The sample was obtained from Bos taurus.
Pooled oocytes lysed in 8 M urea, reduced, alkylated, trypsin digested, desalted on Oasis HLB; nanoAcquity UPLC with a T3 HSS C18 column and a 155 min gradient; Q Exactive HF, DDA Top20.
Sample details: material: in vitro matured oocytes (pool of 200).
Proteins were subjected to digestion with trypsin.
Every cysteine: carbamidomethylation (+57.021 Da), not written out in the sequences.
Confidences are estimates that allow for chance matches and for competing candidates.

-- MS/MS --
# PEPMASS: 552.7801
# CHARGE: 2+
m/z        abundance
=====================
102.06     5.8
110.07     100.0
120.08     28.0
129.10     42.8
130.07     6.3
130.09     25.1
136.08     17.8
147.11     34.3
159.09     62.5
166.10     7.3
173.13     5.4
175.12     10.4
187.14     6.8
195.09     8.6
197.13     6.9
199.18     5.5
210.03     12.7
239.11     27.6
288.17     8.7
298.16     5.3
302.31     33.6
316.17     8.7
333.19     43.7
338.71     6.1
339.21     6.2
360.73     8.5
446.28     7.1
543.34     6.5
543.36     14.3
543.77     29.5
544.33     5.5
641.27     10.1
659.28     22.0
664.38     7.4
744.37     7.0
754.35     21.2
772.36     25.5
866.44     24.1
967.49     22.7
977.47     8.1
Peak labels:
147.11	y1
333.19	y2
446.28	y3
664.38	y5
866.44	y7
967.49	y8
239.11	b2
659.28	b6
772.36	b7
129.10	y1-H2O
130.09	y1-NH3
316.17	y2-NH3
641.27	b6-H2O
754.35	b7-H2O
744.37	a7
543.77	precursor-H2O++
110.07	Imm-H
120.08	Imm-F
159.09	Imm-W
Best match: HTSDFALWK
Match probability: 99%
Also possible: none
Modified residues: none; Calculated mass: 1103.5400 Da; Explained intensity: 74%; Cleavages seen: 6 of 8; Organism: Bos taurus; Precursor neutral mass: 1103.546 Da; Order taken from the database: S3-D4, F5-A6